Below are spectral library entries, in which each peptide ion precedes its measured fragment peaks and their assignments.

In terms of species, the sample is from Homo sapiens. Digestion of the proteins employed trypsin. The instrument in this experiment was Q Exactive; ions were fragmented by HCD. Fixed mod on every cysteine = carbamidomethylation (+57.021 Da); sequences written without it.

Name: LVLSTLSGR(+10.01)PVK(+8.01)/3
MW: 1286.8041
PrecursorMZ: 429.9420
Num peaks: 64
110.071 30
116.070 76
120.081 78
125.107 25
129.102 73
136.076 53
137.103 90
137.116 206 y1-H2O
143.081 69
143.117 24
147.112 38
155.115 46
155.128 81 y1
161.092 57 int. ST-CO
169.133 53 int. PV-CO
171.075 56 int. ST-H2O
173.128 146 int. LS-CO
175.118 56
183.112 74 int. LS-H2O
183.149 31
185.128 32
185.164 999 a2
187.143 228 int. TL-CO
189.086 71 int. ST
197.128 39 int. PV
201.122 105 int. LS
207.112 49
213.159 259 b2
215.139 69 int. TL
238.154 25
239.137 25
244.165 45
266.148 78
284.159 221 int. LST-H2O
302.170 41 int. LST
306.215 36
311.168 104 int. SGR(+10.01)
331.206 28 y6^2
351.245 77 y3
359.028 48
387.751 45 y7^2
401.285 27
424.253 42 int. LSGR(+10.01)
438.270 66 y8^2
481.791 62 y9^2
514.367 31
525.299 119
538.332 25 y10^2
574.378 128 y5
611.422 177
612.331 28
638.382 44
643.390 69 y6-H2O
660.404 71
661.408 634 y6
739.426 30
756.470 25 y7-H2O
774.491 263 y7
826.459 38
874.541 23
875.539 157 y8
944.543 34
961.567 37
962.570 204 y9
Match probability: 99%

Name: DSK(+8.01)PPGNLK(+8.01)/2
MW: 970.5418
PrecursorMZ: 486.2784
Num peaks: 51
102.055 11
110.072 40
120.081 28
128.082 80
129.102 68
130.086 20
136.113 28
137.104 45
137.116 999 y1-H2O
147.113 14
155.081 11
155.127 83 y1
157.097 13
175.071 28 a2
185.092 26
195.112 11
197.128 24
204.121 14
206.137 29
215.139 54
224.148 84
226.118 12
242.149 26
252.109 11
268.210 23 y2
269.124 40 int. PGN
275.159 22
303.154 10
317.193 68 y6^2
321.165 30 b3-H2O
354.212 26
366.176 48 int. PPGN
372.225 24
376.236 11
382.207 31 int. PGNL
385.247 21 y7^2
400.221 10
439.273 29 y4
451.265 57
461.271 12
479.261 49 int. PPGNL
491.222 12
497.270 105
518.316 12
536.327 167 y5
615.367 75
616.356 27 y6-NH3
632.376 31
633.379 721 y6
704.342 24 b7
718.357 12
Match probability: 99%

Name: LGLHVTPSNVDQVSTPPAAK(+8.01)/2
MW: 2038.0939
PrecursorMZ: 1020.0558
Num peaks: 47
101.072 62 imm(Q)
110.072 554 imm(H)
136.076 88
137.103 53
137.116 193 y1-H2O
155.127 90 y1
209.140 70 y2-NH3
215.139 95
226.164 57 y2
237.135 91 int. HV
243.135 173
251.150 211 int. LH
275.080 63
337.186 66 int. PPAA
342.202 59
355.197 193
356.196 67
381.124 57
393.261 276 a4
394.255 226 y4
407.240 56 int. GLHV
414.223 79
421.256 558 b4
473.295 93
491.308 999 y5
492.323 362
494.207 73
520.325 431 b5
592.358 83 y6
593.382 83
603.363 90 b6-H2O
621.375 303 b6
679.382 93 y7
710.478 78
928.429 66
933.103 182
953.516 86
955.544 92
1011.032 78 prec-H2O^2
1012.515 73
1024.235 65
1024.466 165
1086.573 91
1133.587 67 b11
1418.699 85
1419.724 199
1519.754 195 y15
Match probability: 99%

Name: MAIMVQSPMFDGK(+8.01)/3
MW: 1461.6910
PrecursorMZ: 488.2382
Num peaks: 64
101.072 603 imm(Q)
104.053 860 imm(M)
110.072 64
120.081 373 imm(F)
129.066 141
130.069 186
137.104 109
137.117 363 y1-H2O
143.118 51
153.103 280
155.127 161 y1
157.097 97 int. SP-CO
157.134 187 int. AI-CO
169.134 153
171.076 59
175.090 369 a2
185.093 72 int. SP
185.128 263 int. AI
194.139 112 y2-H2O
198.088 69 int. QS-H2O
201.106 305 int. PM-CO
203.085 596 b2
203.121 242 int. MV-CO
211.146 48
212.149 730 y2
216.098 53 int. QS
217.137 173 int. IM-CO
228.135 99 int. VQ
229.101 328 int. PM
231.116 179 int. MV
245.132 177 int. IM
251.121 89
257.132 49
263.102 65 int. FD
271.148 96
272.176 49
280.128 48
298.120 72 int. SPM-H2O
302.154 71
303.146 52 y5^2
309.166 79 y3-H2O
316.135 54 int. SPM
316.169 999 b3
327.176 405 y3
344.200 50 int. IMV
351.672 166 y6^2
362.158 66
370.215 52
371.215 77
376.170 91 int. PMF
415.240 112 int. AIMV
419.215 71 a4
433.194 124
447.209 235 b4
456.233 93 y4-H2O
474.245 482 y4
491.195 241 int. PMFD
518.283 60 a5
546.280 121 b5
605.284 285 y5
702.336 461 y6
789.369 153 y7
882.388 62
900.399 58 y8-NH3
Match probability: 99%

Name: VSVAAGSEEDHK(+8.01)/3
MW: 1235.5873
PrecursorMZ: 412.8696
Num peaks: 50
102.055 92 imm(E)
110.071 432 imm(H)
114.091 79
115.087 188 int. AA-CO
120.080 18
129.066 18 int. AG
129.102 99
131.262 17
137.104 51
137.116 168 y1-H2O
141.102 55
143.081 117 int. AA
143.117 138 int. VA-CO
155.081 19
155.127 75 y1
156.076 89
159.113 999 a2
169.097 61 b2-H2O
171.113 140 int. VA
185.127 94
187.107 494 b2
240.134 20 int. SVA-H2O
253.092 31 int. DH
258.144 168 int. SVA
268.166 23 b3-H2O
274.175 136 y2-H2O
292.185 335 y2
376.669 55 y6^2
389.199 23 y3-H2O
396.174 32 y7-H2O^2
405.178 70 y7^2
407.211 54 y3
440.697 90 y8^2
476.214 23 y9^2
518.244 34 y4-H2O
536.255 67 y4
627.235 31
637.221 22
655.227 65
665.293 31 y5
726.269 21
752.325 76 y6
791.340 68 y7-H2O
797.307 25
809.345 250 y7
815.316 34
862.366 27 y8-H2O
880.386 208 y8
933.412 28 y9-H2O
951.426 202 y9
Match probability: 99%